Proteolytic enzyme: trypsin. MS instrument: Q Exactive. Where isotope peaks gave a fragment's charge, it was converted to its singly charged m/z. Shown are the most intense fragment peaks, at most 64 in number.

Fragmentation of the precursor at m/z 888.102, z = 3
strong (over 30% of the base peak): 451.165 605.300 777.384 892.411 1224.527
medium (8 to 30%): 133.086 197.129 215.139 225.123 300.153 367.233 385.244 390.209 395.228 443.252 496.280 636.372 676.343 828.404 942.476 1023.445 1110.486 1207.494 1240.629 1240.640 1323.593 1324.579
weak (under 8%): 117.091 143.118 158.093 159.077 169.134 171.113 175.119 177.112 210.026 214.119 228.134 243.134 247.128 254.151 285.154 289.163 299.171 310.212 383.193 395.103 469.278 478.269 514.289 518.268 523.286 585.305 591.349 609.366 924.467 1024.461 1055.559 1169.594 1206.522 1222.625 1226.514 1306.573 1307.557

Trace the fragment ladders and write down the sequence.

The precursor m/z of 888.102 at charge 3+ translates to a neutral mass of 2661.284 Da.

y-ion series, C-terminus onward, starting at 19.018 (water plus a proton):
y1 175.119: +156.101 = R
y2 289.163: +114.044 = N
y3 390.209: +101.046 = T
y4 518.268: +128.059 = Q
y5 605.300: +87.032 = S
y6 676.343: +71.043 = A
y7 777.384: +101.041 = T
y8 892.411: +115.027 = D
y9 1023.445: +131.034 = M
y10 1110.486: +87.041 = S
y11 1224.527: +114.041 = N
y12 1323.593: +99.066 = V
Gap between the last y ion and the whole peptide (MH+): 1338.70 = residues left unassigned

From the N-terminus, the b series, with one proton (1.007) as its origin:
b2 243.134: +242.127 = a gap that fits E + L/I, or K + N (order open)
b3 300.153: +57.019 = G
b5 514.289: +214.136 = a gap that fits L/I + T (order open)
b(n) 942.476: +428.187 = residues left unassigned
b(n) 1055.559: +113.083 = L/I
b(n) 1169.594: +114.035 = N
b(n) 1240.640: +71.046 = A

Joining the ladders at b 1240.640 and y 1323.593: 99.07 = V

The steps fix {242.127}G{214.136}{428.187}LNAVVNSMDTASQTNR, where a mass stands for residues that they leave open. L is written for L/I.

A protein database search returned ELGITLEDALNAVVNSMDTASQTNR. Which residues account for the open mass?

- EL: calculated 242.127, observed 242.127
- IT: calculated 214.132, observed 214.136
- LEDA: calculated 428.191, observed 428.187
Peptide mass: 2661.292 Da (calculated).

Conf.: 0.99
Matched peaks:
* 143.118 = int(LG-CO)
* 158.093 = y1-NH3+
* 159.077 = int(AS)
* 171.113 = int(LG)
* 175.119 = y1+
* 214.119 = int(VN)
* 215.139 = a2+
* 225.123 = b2-H2O+
* 228.134 = int(LN)
* 243.134 = b2+
* 285.154 = int(NAV)
* 289.163 = y2+
* 299.171 = int(ALN)
* 300.153 = b3+
* 385.244 = int(LGIT)
* 390.209 = y3+
* 395.228 = b4-H2O+
* 496.280 = b5-H2O+
* 514.289 = b5+
* 518.268 = y4+
* 605.300 = y5+
* 609.366 = b6-H2O+
* 676.343 = y6+
* 777.384 = y7+
* 892.411 = y8+
* 924.467 = b9-H2O+
* 942.476 = b9+
* 1023.445 = y9+
* 1055.559 = b10+
* 1110.486 = y10+
* 1169.594 = b11+
* 1206.522 = y11-H2O+
* 1207.494 = y11-NH3+
* 1222.625 = b12-H2O+
* 1224.527 = y11+
* 1240.640 = b12+
* 1306.573 = y12-NH3+
* 1323.593 = y12+